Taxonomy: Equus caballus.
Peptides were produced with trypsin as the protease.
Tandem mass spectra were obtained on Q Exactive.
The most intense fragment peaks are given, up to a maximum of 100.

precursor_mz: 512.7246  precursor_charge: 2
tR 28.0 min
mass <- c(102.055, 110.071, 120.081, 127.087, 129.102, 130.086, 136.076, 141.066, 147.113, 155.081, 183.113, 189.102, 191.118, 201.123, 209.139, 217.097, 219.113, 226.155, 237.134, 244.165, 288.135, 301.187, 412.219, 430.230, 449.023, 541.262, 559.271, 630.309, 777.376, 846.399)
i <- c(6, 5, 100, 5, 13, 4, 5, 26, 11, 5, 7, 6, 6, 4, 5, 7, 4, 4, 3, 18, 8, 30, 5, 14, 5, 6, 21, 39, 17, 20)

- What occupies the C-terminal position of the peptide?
  Residue: lysine (K).

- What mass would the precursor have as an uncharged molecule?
  1023.435 Da [(m/z − 1.00728) × 2].

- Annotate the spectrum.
  120.081 is immonium F | 301.187 is y_3 | 559.271 is y_5 | 244.165 is y_2 | 430.230 is y_4 | 129.102 is y_1-H2O | 147.113 is y_1 | 541.262 is y_5-H2O | 102.055 is immonium E | 412.219 is y_4-H2O | 155.081 is GP internal | 127.087 is GP-CO internal | 226.155 is y_2-H2O | 130.086 is y_1-NH3

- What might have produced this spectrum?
  AC[+57.0215]FSEEGPK
Confidence: 98%

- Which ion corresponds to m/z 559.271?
  At m/z 559.271: y_5, corresponding to the last 5 residues (EEGPK), charge 1+.

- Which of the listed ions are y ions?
  y1, y2, y3, y4 and y5.

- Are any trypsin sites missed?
  No, none.